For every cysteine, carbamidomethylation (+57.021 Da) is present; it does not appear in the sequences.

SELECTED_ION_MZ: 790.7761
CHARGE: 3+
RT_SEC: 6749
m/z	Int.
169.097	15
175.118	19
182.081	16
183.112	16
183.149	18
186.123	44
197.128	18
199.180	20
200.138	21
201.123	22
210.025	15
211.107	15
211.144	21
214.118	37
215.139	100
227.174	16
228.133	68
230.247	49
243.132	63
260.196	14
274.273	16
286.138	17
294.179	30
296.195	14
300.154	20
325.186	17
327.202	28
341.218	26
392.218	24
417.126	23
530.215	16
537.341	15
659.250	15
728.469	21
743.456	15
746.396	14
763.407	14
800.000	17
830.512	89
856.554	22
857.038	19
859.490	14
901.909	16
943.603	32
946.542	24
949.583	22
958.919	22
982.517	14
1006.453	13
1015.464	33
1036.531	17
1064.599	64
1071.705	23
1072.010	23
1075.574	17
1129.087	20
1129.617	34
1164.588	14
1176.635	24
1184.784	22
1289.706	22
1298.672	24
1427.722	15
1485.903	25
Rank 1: IEDDGEIISDVLKIPVQLVFK
Reliability: confident, 99%
Alternatives: none in contention
Precursor mass error: -1.2 ppm
Share of listed intensity explained: 43%
Protein's organism: Homo sapiens
Peak identities:
294.179,y2
197.128,y3^2
830.512,y7
943.603,y8
1071.705,y9
1184.784,y10
1485.903,y13
743.456,y13^2
800.000,y14^2
856.554,y15^2
949.583,y17^2
1064.599,y19^2
243.132,b2
530.215,b5
659.250,b6
1427.722,b13
215.139,a2
300.154,int. GEI
325.186,int. PVQ
341.218,int. VQL
417.126,int. EDDG
537.341,int. PVQLV

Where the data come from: The sample material stems from Homo sapiens. Sample details: material: lung tissue; clinical group: adjacent non-malignant lung tissue; method: nanoLC-MS/MS, Q Exactive Plus, data-dependent, label-free. Which fragmentation method? HCD.